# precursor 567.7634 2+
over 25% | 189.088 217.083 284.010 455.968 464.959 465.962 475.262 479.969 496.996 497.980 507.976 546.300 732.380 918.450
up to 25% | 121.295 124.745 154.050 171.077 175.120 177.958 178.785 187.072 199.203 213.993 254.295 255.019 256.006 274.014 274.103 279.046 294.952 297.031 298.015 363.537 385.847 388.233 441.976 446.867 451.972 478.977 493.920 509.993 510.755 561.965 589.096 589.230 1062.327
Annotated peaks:
- y1, 175.120
- y4, 388.233
- y5, 475.262
- y6, 546.300
- y7, 732.380
- y9, 918.450
- b2, 217.083
- b3, 274.103
- b5, 589.230
- a2, 189.088
- int. EG, 187.072
Proposed sequence: SEGEWASGGVR - confident, 99%
Elemental formula: C47H71N15O18
Calculated monoisotopic mass: 1133.5102 Da
Share of listed intensity explained: 42%
Backbone bonds with an ion: 7 of 10
Source protein: Peroxiredoxin-5, mitochondrial (PRDX5, P30044)
Location: 34-44
Taxon: Homo sapiens
Observed mass: 1133.512 Da

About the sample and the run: Sampled organism(s): Homo sapiens. How were the ions fragmented? By HCD.